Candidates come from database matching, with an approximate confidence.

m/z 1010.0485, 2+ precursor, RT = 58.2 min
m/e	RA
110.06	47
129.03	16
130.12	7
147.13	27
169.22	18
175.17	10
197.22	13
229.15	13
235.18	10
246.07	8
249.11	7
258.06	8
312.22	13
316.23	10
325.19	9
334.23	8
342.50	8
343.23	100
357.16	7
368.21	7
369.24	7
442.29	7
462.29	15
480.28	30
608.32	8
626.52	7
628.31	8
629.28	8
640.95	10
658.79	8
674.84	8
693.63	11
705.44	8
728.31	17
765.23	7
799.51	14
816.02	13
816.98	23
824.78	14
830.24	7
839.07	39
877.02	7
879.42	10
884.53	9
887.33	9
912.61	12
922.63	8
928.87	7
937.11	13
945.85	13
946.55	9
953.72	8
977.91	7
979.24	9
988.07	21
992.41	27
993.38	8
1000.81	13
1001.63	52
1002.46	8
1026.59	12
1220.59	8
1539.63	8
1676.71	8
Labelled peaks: immonium H = 110.06, y1-H2O or a1 = 129.03, y1 = 147.13, y2-NH3 = 229.15, y2 = 246.07, y3-H2O = 325.19, y3 = 343.23, y4-H2O = 462.29, y4 = 480.28, y5 = 608.32, b5 = 629.28, b6 = 728.31, b7 = 799.51, b15++ = 839.07, y8 = 879.42, a8 = 884.53, b8 = 912.61, b17++ = 937.11, b9 = 1026.59, y11 = 1220.59, b14 = 1539.63
Leading candidate: RNMINVALNNGTLQHPVK, probability 0.99
Molecular formula: C86H147N29O25S; Bonds covered: 11 of 17; Residues whose order the peaks leave open: R1-N5, G11-L13

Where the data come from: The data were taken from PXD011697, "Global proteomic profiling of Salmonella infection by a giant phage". Sample details: organism: Salmonella enterica serovar Typhimurium; material: cells; medium: M9CA medium with glucose. Cleavage enzyme: trypsin. Mass spectrometer used: Orbitrap Fusion Lumos. Fragment tolerance: 0.5 m/z.